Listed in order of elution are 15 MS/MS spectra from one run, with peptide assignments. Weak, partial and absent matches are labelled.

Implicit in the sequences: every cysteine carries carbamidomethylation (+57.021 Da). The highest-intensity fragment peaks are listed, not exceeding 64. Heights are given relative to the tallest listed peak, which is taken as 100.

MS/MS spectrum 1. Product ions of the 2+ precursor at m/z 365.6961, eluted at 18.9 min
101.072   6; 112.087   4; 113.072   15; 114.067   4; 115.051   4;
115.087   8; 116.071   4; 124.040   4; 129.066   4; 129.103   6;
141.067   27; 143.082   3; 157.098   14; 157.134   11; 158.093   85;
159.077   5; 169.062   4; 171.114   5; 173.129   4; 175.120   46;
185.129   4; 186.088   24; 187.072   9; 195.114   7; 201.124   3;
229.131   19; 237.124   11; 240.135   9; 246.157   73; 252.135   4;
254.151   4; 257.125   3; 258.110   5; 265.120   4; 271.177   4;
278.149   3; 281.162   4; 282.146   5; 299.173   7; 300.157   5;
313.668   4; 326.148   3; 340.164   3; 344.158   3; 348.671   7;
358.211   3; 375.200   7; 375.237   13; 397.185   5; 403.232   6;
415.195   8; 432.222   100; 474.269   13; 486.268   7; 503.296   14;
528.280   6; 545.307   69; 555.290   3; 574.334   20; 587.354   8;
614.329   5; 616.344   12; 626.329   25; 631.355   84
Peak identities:
- 175.12: y1 +R
- 246.16: y2 +A
- 375.20: y3 +E
- 432.22: y4 +G
- 545.31: y5 +L
- 616.34: y6 +A
- 186.09: b2 +NA
- 299.17: b3 +L
- 229.13: y2-17
- 415.20: y4-17
- 528.28: y5-17
- 169.06: b2-17
- 281.16: b3-18
- 282.15: b3-17
- 158.09: a2
- 271.18: a3
- 157.13: internal AL-28
- 159.08: internal GE-28
- 171.11: internal LG
- 185.13: internal AL
- 187.07: internal GE
- 258.11: internal GEA
- 300.16: internal LGE
- 112.09: R-17 immonium
Proposed peptides:
1. NALGEAR (confidence 99%)
Stretches of unproven order: none

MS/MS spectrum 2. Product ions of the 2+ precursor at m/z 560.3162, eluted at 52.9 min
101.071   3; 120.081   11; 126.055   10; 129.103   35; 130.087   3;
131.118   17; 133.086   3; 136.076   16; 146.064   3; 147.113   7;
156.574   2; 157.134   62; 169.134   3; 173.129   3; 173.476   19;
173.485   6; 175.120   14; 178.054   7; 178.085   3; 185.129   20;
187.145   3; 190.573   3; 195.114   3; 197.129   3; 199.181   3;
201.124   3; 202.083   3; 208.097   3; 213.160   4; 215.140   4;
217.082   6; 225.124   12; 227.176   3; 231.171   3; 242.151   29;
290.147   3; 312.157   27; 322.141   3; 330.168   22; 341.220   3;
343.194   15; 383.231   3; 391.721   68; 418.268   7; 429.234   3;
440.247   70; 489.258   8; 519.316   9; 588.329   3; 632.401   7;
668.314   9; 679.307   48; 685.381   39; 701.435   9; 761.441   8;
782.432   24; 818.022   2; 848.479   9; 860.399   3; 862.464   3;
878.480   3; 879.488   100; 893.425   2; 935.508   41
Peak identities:
- 147.11: y1 +K
- 418.27: y4 +SAL
- 519.32: y5 +T
- 632.40: y6 +I
- 761.44: y7 +E
- 848.48: y8 +S
- 935.51: y9 +S
- 185.13: b2 +AI
- 129.10: y1-18
- 130.09: y1-17
- 157.13: a2
Proposed peptides:
1. AISSEITSALK (confidence 99%)
Stretches of unproven order: A1-I2, S8-L10
Further peaks fit a co-eluting peptide: LQPPPVGAWR (2+), giving y1 175.12, b2 242.15, y4 489.26, y5 588.33, y6 685.38, y7 782.43, y8 879.49

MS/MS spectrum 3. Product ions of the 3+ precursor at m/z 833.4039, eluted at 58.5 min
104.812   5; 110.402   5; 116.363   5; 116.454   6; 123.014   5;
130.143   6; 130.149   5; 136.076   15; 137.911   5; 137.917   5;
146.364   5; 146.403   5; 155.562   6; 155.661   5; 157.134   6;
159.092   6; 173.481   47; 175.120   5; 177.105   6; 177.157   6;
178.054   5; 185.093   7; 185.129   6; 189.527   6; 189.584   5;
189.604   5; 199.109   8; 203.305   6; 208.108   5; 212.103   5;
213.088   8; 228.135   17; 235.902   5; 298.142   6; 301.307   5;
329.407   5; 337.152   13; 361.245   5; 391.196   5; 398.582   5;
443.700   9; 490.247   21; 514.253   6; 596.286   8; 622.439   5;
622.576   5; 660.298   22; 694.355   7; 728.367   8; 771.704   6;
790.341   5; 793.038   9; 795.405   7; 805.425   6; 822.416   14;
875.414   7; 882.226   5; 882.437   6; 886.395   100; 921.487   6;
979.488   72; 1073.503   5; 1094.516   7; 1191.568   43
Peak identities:
- 175.12: y1 +R
- 694.36: y6
- 795.41: y7 +T
- 882.44: y8 +S
- 979.49: y9 +P
- 490.25: y9^2
- 1094.52: y10 +D
- 1191.57: y11 +P
- 596.29: y11^2
- 228.14: b2 +LN
- 805.43: b8
- 136.08: Y immonium
- 159.09: W immonium
Proposed peptides:
1. LNPTPNPAWTGSAPDPSTSTAPYR (confidence 90%)
Stretches of unproven order: L1-N2, P3-A8, W9-A13, S19-Y23

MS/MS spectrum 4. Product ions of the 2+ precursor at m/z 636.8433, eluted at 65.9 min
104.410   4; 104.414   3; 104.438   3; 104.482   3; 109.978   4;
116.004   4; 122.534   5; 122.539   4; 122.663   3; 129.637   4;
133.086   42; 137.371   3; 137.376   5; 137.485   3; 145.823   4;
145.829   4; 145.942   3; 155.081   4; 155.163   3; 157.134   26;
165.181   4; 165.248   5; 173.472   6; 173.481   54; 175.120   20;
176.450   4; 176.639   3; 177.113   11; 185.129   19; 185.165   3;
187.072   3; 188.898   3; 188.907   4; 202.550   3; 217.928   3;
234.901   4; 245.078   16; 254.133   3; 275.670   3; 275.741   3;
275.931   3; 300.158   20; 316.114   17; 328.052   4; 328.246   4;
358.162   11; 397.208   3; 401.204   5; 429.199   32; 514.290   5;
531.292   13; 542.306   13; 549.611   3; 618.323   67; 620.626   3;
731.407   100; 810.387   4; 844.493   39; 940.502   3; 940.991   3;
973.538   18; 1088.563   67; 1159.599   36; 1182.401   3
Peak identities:
- 175.12: y1 +R
- 531.29: y4 +QID
- 618.32: y5 +S
- 731.41: y6 +I
- 844.49: y7 +I
- 973.54: y8 +E
- 1088.56: y9 +D
- 1159.60: y10 +A
- 185.13: b2 +IA
- 300.16: b3 +D
- 429.20: b4 +E
- 157.13: a2
- 401.20: a4
- 187.07: internal AD
- 245.08: internal DE
- 316.11: internal ADE
- 358.16: internal DEI
Proposed peptides:
1. IADEIISQIDR (confidence 99%)
Stretches of unproven order: Q8-D10

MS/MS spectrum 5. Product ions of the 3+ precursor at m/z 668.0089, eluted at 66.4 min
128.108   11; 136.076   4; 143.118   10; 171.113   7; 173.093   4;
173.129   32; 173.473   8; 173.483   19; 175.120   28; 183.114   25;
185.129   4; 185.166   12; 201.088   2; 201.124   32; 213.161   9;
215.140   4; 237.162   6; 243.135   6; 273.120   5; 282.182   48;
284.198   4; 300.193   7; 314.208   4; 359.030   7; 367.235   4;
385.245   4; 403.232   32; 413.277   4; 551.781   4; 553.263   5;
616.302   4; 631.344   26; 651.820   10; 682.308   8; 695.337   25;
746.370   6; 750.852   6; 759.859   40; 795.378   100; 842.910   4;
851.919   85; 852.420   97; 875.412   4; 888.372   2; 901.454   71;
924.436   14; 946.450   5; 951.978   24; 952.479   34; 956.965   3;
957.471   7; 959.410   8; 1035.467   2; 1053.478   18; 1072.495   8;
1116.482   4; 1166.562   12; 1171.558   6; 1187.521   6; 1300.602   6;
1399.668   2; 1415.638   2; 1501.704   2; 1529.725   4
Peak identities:
- 175.12: y1 +R
- 403.23: y3 +ID
- 631.34: y5 +ID
- 746.37: y6 +D
- 875.41: y7 +E
- 946.45: y8 +A
- 551.78: y9^2 +R
- 616.30: y10^2 +E
- 651.82: y11^2 +A
- 695.34: y12^2 +S
- 759.86: y13^2 +E
- 795.38: y14^2 +A
- 851.92: y15^2 +L
- 901.45: y16^2 +V
- 951.98: y17^2 +T
- 201.12: b2 +VT
- 300.19: b3 +V
- 413.28: b4 +L
- 273.12: y2-17
- 750.85: y13-18^2
- 842.91: y15-18^2
- 183.11: b2-18
- 282.18: b3-18
- 173.13: a2
- 173.09: internal AE-28
- 185.13: internal LA
- 185.17: internal VL-28
- 201.09: internal AE
- 213.16: internal VL
- 314.21: internal TVL
- 385.25: internal TVLA
- 852.42: y15^2 isotope
- 952.48: y17^2 isotope
Proposed peptides:
1. VTVLAESAERAEDIDIDR (confidence 99%)
Stretches of unproven order: I14-D15, I16-D17
Further peaks fit a co-eluting peptide: AVIEELESDGFK (2+), giving b2 171.11, b3 284.20, y5 553.26, y6 682.31, y8 924.44, y9 1053.48, y10 1166.56

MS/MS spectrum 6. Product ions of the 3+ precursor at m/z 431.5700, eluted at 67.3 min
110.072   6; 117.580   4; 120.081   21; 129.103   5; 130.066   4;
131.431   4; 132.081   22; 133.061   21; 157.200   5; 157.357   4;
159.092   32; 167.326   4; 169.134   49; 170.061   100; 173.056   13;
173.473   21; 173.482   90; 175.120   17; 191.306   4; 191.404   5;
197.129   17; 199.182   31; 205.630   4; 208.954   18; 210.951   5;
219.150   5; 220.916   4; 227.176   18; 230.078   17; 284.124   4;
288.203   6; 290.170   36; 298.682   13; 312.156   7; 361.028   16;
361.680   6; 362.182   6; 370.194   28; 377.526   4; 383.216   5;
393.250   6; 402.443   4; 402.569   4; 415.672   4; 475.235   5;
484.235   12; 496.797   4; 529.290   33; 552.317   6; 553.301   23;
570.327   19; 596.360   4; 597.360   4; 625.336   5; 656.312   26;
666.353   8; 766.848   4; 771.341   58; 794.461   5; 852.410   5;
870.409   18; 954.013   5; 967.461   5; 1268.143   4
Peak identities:
- 175.12: y1 +R
- 383.22: y3 +HA
- 656.31: y6 +GSE
- 771.34: y7 +D
- 870.41: y8 +V
- 967.46: y9 +P
- 484.24: y9^2
- 227.18: b2 +IL
- 199.18: a2
- 312.16: internal PVD
- 110.07: H immonium
Proposed peptides:
1. ILVPVDGSEHAR (confidence 99%)
Stretches of unproven order: G7-E9, H10-A11

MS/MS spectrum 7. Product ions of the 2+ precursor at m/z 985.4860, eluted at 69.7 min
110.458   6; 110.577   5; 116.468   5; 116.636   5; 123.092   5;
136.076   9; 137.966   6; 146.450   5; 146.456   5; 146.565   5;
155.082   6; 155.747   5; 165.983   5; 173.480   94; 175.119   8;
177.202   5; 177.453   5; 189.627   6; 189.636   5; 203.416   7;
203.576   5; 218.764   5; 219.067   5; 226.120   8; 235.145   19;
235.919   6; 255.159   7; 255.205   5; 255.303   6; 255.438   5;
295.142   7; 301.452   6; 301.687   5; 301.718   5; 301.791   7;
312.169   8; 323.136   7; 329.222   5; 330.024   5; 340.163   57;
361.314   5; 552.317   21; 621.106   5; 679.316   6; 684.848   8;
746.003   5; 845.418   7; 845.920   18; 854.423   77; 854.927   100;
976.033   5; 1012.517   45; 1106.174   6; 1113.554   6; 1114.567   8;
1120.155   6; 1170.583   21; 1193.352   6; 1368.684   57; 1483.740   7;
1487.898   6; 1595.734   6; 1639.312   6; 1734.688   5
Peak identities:
- 175.12: y1 +R
- 552.32: y4 +YTI
- 1012.52: y8
- 1113.55: y9 +T
- 1170.58: y10 +G
- 1368.68: y12 +PT
- 684.85: y12^2
- 854.42: y16^2
- 845.42: y16-18^2
- 235.15: a2
- 226.12: internal PGA
- 340.16: internal PGAN
- 136.08: Y immonium
- 854.93: y16^2 isotope
Proposed peptides:
1. YVPGANPTGTPTFDYTIR (confidence 90%)
Stretches of unproven order: Y1-V2, P3-N6, P7-T8, P11-D14, Y15-I17

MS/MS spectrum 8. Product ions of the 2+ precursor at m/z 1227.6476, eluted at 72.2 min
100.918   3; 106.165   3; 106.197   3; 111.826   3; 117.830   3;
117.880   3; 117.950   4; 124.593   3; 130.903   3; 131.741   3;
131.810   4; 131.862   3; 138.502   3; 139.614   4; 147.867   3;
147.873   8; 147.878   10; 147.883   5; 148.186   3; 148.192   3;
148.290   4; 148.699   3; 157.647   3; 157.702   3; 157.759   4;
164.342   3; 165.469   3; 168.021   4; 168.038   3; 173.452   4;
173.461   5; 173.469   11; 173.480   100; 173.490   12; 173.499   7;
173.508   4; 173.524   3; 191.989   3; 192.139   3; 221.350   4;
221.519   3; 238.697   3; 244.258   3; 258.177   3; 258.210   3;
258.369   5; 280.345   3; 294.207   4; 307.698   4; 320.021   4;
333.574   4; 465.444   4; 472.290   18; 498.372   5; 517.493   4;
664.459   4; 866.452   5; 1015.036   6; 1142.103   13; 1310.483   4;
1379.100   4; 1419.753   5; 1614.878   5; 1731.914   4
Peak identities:
- 472.29: y4
- 1419.75: y13
- 866.45: y16^2 +PQS
- 1015.04: y19^2 +PVT
Proposed peptides:
1. TAPGVPVTPQSSYTGPITIDPVTR (confidence 60%)

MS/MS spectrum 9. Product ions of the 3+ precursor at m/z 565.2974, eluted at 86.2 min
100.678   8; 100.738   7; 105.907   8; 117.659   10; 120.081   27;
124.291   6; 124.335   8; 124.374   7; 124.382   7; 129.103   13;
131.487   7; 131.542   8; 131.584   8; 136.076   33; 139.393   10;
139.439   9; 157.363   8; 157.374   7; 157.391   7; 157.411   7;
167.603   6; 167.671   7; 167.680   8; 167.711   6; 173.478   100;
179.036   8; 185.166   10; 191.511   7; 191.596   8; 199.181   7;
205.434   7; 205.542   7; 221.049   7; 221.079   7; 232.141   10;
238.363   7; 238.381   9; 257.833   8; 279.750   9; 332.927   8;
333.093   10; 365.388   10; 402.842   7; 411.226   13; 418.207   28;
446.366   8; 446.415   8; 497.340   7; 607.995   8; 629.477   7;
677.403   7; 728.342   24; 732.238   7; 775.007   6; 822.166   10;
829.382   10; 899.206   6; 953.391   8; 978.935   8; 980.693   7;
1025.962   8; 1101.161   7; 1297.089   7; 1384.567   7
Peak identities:
- 232.14: y2 +GR
- 418.21: y4 +GE
- 728.34: y6 +YF
- 829.38: y7 +T
- 185.17: a2
- 411.23: internal PVVD
- 120.08: F immonium
- 136.08: Y immonium
Proposed peptides:
1. LVEPVVDITYFGEGR (confidence 90%)
Stretches of unproven order: L1-I8, Y10-F11, G12-E13, G14-R15

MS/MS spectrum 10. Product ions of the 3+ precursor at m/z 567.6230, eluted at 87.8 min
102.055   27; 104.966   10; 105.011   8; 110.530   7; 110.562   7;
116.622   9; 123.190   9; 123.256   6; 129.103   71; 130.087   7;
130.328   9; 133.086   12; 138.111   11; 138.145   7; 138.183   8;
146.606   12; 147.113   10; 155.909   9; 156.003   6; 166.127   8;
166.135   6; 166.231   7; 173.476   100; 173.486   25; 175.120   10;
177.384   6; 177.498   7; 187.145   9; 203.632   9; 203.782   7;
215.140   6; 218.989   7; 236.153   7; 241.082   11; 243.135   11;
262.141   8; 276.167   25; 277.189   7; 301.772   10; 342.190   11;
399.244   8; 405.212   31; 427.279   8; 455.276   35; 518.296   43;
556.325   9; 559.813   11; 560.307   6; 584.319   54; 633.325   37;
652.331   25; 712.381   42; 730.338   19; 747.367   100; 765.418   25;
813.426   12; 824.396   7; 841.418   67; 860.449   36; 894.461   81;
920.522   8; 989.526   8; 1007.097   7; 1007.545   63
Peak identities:
- 175.12: y1 +R
- 276.17: y2 +T
- 405.21: y3 +E
- 518.30: y4 +L
- 633.33: y5 +D
- 747.37: y6 +N
- 860.45: y7 +L
- 342.19: b3 +RQG
- 455.28: b4 +I
- 584.32: b5 +E
- 712.38: b6 +Q
- 841.42: b7 +E
- 730.34: y6-17
- 824.40: b7-17
- 427.28: a4
- 556.33: a5
- 813.43: a7
- 215.14: internal IE-28
- 243.14: internal IE
- 102.06: E immonium
Proposed peptides:
1. RQGIEQELNDLETR (confidence 99%)
Stretches of unproven order: R1-G3
Further peaks fit a co-eluting peptide: KLELGFSVDK (2+), giving y1 147.11, y2 262.14, y6 652.33, y7 765.42, y8 894.46, y9 1007.55

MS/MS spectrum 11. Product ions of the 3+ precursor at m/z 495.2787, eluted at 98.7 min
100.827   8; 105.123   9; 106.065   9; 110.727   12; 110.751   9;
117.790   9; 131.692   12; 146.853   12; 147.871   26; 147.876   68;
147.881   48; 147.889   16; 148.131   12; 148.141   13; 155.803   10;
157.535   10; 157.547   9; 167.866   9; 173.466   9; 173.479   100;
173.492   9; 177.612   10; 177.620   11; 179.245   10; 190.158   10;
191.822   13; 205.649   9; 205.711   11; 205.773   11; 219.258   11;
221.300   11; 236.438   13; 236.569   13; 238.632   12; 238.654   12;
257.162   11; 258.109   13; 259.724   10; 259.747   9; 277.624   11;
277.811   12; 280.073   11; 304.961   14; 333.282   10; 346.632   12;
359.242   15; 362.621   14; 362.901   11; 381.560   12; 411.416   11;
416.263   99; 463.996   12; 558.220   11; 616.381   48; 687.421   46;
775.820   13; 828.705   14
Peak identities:
- 359.24: y3 +ALR
- 416.26: y4 +G
- 616.38: y6 +SI
- 687.42: y7 +A
Proposed peptides:
1. GAGVVQDAVASIGALR (confidence 90%)
Stretches of unproven order: G1-V9, S11-I12, A14-R16

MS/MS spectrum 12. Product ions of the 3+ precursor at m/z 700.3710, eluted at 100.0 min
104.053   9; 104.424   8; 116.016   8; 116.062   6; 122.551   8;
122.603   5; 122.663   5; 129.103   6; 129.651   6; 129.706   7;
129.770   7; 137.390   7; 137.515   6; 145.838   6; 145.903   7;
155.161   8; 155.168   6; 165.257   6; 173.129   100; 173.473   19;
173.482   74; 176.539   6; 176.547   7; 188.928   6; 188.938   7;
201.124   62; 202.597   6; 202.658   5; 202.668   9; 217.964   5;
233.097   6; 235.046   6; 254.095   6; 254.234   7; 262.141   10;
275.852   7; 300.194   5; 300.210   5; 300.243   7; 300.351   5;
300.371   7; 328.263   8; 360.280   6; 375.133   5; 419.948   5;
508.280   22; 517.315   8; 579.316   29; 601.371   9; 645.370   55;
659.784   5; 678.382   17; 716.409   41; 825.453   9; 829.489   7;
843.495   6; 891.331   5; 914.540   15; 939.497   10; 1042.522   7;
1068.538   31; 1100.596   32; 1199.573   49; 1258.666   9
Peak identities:
- 517.32: y5
- 645.37: y7 +GA
- 716.41: y8 +A
- 829.49: y9 +L
- 1258.67: y14
- 1042.52: b11
- 201.12: a2
- 300.19: a3
- 104.05: M immonium
Proposed peptides:
1. LDVPSVMVSGGPMLAGATLAGR (confidence 90%)
Stretches of unproven order: L1-V8, S9-G11, P12-M13, G16-A17, T18-R22
Further peaks fit a co-eluting peptide: TVMENFVAFVDK (2+), giving y2 262.14, y4 508.28, y5 579.32, y6 678.38, y7 825.45, y8 939.50, y9 1068.54

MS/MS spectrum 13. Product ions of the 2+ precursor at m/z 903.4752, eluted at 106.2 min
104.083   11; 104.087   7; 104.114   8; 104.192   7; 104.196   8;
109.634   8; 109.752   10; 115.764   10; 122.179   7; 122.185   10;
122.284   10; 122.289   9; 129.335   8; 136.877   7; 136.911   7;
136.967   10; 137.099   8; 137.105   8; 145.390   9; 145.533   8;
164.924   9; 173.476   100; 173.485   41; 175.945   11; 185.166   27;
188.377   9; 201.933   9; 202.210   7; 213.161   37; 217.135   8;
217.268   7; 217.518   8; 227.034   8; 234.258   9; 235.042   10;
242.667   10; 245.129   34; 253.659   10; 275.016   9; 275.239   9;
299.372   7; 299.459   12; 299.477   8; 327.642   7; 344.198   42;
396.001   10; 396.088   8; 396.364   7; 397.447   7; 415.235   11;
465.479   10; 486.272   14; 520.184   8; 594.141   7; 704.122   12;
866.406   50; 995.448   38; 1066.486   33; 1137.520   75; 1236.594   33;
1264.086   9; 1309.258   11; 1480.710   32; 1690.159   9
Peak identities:
- 866.41: y8
- 995.45: y9 +E
- 1066.49: y10 +A
- 1137.52: y11 +A
- 1236.59: y12 +V
- 1480.71: y14 +PF
- 213.16: b2 +LV
- 185.17: a2
- 344.20: internal PFV
- 415.24: internal PFVA
- 486.27: internal PFVAA
Proposed peptides:
1. LVLPFVAAEGFDVDASR (confidence 90%)
Stretches of unproven order: L1-V2, P4-F5, G10-R17

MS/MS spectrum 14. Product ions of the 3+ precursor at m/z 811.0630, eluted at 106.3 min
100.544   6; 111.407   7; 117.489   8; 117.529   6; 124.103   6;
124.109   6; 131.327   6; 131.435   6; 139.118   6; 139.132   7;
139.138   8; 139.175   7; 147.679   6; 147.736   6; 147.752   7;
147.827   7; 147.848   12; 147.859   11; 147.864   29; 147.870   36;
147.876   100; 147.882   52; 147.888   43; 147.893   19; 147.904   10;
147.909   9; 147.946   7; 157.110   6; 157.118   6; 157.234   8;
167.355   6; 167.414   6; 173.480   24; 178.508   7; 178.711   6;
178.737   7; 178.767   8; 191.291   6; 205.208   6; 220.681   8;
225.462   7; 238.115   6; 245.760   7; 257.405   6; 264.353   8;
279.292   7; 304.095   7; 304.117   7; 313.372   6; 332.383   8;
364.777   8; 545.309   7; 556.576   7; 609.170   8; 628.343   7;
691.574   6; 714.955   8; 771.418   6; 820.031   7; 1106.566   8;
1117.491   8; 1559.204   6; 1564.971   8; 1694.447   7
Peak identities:
- 545.31: y5
- 1106.57: y10
- 157.11: y1-18
Proposed peptides:
1. MDNPLFAGPGPEVGYNNLAEAVR (confidence 60%)

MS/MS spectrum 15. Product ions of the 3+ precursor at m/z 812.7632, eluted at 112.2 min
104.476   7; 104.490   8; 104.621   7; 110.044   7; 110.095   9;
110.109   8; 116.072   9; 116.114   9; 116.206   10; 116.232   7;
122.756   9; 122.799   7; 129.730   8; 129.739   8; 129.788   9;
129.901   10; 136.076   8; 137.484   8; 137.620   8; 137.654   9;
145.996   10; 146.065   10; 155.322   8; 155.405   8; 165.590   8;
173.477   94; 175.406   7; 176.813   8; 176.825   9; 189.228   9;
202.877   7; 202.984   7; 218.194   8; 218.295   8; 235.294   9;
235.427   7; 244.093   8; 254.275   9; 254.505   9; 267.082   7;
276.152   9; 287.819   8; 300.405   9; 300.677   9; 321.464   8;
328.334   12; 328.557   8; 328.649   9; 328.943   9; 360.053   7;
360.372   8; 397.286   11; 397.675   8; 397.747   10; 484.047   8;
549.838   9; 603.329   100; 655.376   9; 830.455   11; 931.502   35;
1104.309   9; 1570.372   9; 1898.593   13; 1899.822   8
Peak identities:
- 603.33: y5
- 830.46: y7 +NL
- 931.50: y8 +T
- 655.38: b6
- 136.08: Y immonium
Proposed peptides:
1. LQQLTAVSSYVSEVTNLPPFSR (confidence 60%)

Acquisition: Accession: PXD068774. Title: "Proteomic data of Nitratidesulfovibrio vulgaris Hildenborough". Organism(s): Nitratidesulfovibrio vulgaris str. Hildenborough. The study examines how the sulfonamide antibiotic sulfamethoxazole (SMX) affects the physiology and proteome of the sulfate-reducing bacterium Nitratidesulfovibrio vulgaris Hildenborough, which transforms SMX anaerobically. Triplicate cultures grown on hydrogen plus acetate with sulfate, with or without 100 µM SMX, and SMX cultures grown with lactate and sulfate were harvested in stationary phase for label-free shotgun proteomics. Cell pellets freeze-thaw lysed, deoxycholate, DTT/IAA, in-solution trypsin digestion, BSA spike, C18 ziptip desalting; nanoLC C18 120-min gradient, Orbitrap Fusion positive mode, CID MS2 in ion trap, label-free. Experimental condition: strain: Hildenborough DSM 644; material: whole cell pellet; treatment: no sulfamethoxazole; dose: 0 µM; medium: hydrogen, acetate, sulfate; time: day 31, late stationary phase; extract: tryptic digest of crude extract. Digested with trypsin. Tandem mass spectra were obtained on Orbitrap Fusion by means of HCD fragmentation.